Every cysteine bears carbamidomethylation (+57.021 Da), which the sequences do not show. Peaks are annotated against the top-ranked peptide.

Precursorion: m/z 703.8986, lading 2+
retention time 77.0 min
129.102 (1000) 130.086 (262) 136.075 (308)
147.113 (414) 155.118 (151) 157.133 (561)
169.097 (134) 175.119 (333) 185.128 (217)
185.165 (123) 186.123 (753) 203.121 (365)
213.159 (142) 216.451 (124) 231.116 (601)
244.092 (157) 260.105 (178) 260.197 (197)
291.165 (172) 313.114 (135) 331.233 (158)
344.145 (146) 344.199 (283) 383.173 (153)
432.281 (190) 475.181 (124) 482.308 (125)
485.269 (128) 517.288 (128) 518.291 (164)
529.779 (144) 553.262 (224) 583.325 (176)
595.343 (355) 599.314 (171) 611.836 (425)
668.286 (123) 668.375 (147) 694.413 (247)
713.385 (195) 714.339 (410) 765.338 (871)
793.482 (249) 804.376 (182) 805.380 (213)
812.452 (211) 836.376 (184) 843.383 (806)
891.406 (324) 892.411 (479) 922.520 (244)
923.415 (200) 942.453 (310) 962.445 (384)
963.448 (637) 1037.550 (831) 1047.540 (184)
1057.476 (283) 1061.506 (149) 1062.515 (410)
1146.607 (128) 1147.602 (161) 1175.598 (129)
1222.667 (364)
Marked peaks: y1 (147.113) | y2 (260.197) | y3 (331.233) | y4 (432.281) | y5 (595.343) | y6 (694.413) | y7 (793.482) | y8 (922.520) | y9 (1037.550) | y10(2+) (583.325) | y11 (1222.667) | y11(2+) (611.836) | y12(2+) (668.375) | b2 (185.128) | b5 (485.269) | b7 (713.385) | b8 (812.452) | b11 (1147.602) | y1-H2O (129.102) | y1-NH3 (130.086) | b10-H2O(2+) (529.779) | a2 (157.133) | internal DEV (344.145) | Y immonium (136.075)
Likeliest peptide: ALGKDEVVYTAIK
Confidence: confident, 99%
PTMs: none | Calculated mass: 1405.7817 Da | Intensity explained: 40% | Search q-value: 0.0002 | Neutral mass: 1405.783 Da
Likely also present: VMIVASGCAAAQAR (2+), giving y1 (175.119) | b2 (231.116) | b3 (344.199) | y8 (804.376) | y9 (891.406) | y10 (962.445)

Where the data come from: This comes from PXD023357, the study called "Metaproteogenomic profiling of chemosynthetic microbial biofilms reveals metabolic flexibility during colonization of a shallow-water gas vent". The sample: organism: microbial mat metagenome (Epsilon- and Gammaproteobacteria); material: filamentous microbial biofilm; setting: shallow-water marine gas vent, about 3 m depth; extract: total protein, Laemmli buffer and urea, in-gel trypsin digest; method: label-free nanoLC-MS/MS, C18, Q Exactive HF, data-dependent acquisition. Digested with trypsin.